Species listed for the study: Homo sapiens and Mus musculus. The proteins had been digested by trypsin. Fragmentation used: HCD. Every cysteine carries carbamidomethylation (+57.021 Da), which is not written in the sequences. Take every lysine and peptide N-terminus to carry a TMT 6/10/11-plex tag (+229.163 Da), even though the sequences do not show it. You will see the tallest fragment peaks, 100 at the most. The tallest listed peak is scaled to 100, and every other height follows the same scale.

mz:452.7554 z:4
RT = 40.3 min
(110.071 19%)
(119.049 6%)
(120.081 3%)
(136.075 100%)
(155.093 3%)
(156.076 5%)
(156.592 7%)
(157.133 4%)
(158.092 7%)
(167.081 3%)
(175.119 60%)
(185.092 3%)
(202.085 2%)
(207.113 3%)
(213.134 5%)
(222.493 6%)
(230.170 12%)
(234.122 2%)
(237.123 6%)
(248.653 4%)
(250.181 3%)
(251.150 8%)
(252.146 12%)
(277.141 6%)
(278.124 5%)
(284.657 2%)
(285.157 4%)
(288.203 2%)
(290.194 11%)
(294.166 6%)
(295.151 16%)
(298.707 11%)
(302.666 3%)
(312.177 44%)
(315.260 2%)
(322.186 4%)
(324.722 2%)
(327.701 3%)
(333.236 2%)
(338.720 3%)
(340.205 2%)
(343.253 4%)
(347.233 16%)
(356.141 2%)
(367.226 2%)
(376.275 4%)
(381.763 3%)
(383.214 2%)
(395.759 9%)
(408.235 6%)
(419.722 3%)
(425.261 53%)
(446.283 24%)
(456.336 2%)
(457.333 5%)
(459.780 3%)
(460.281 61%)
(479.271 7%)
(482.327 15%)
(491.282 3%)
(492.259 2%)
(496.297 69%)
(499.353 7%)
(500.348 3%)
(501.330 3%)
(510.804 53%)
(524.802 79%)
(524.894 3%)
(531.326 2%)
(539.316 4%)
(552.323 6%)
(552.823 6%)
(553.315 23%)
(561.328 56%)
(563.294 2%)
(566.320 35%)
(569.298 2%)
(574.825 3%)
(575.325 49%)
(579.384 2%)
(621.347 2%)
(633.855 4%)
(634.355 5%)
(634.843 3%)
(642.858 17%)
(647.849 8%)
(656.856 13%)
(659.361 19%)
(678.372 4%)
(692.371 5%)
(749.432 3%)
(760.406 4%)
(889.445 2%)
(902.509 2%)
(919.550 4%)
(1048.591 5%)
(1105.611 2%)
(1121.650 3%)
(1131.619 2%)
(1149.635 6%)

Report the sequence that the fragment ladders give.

The precursor appears at m/z 452.7554 with charge 4+; its neutral mass is 1806.992 Da.

y series, read from the C-terminus, starting from water plus a proton (19.018):
y1 175.119: +156.101 = R
y2 312.177: +137.058 = H
y3 425.261: +113.084 = L/I
y4 496.297: +71.036 = A
y5 659.361: +163.064 = Y
y6 760.406: +101.045 = T
y7 889.445: +129.039 = E
Step from the final y ion to the whole peptide (MH+): 918.55 = a gap of unknown composition

b-ion series, N-terminus onward, starting at 1.007 (a proton):
b1 343.253: +342.246 = L/I with the terminal +229.16
b2 499.353: +156.100 = R
b ion 919.550: +420.197 = a gap of unknown composition
b ion 1048.591: +129.041 = E
b ion 1149.635: +101.044 = T

These singly charged ions give only part of the sequence: LR[420.197 Da]ETYALHR. I and L are not distinguished.

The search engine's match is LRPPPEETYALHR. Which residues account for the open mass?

420.197 Da is PPPE, whose residues add up to 420.201.
Peptide mass: 1806.994 Da (calculated).

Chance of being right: 99%
Peak labels: 175.119 -> y(1) +R, 312.177 -> y(2) +H, 156.592 -> y(2)²⁺, 425.261 -> y(3) +L, 213.134 -> y(3)²⁺, 496.297 -> y(4) +A, 248.653 -> y(4)²⁺, 659.361 -> y(5) +Y, 760.406 -> y(6) +T, 889.445 -> y(7) +E, 343.253 -> b(1) +L, 499.353 -> b(2) +R, 250.181 -> b(2)²⁺, 298.707 -> b(3)²⁺ +P, 347.233 -> b(4)²⁺ +P, 395.759 -> b(5)²⁺ +P, 919.550 -> b(6) +E, 460.281 -> b(6)²⁺, 1048.591 -> b(7) +E, 524.802 -> b(7)²⁺, 1149.635 -> b(8) +T, 575.325 -> b(8)²⁺, 656.856 -> b(9)²⁺ +Y, 692.371 -> b(10)²⁺ +A, 158.092 -> y(1)-NH3, 294.166 -> y(2)-H2O, 295.151 -> y(2)-NH3, 408.235 -> y(3)-NH3, 479.271 -> y(4)-NH3, 482.327 -> b(2)-NH3, 579.384 -> b(3)-NH3, 290.194 -> b(3)-NH3²⁺, 338.720 -> b(4)-NH3²⁺, 566.320 -> b(8)-H2O²⁺, 647.849 -> b(9)-H2O²⁺, 315.260 -> a(1), 1121.650 -> a(8), 251.150 -> int LH, 322.186 -> int ALH, 110.071 -> immonium H, 136.075 -> immonium Y, 230.170 -> intact tag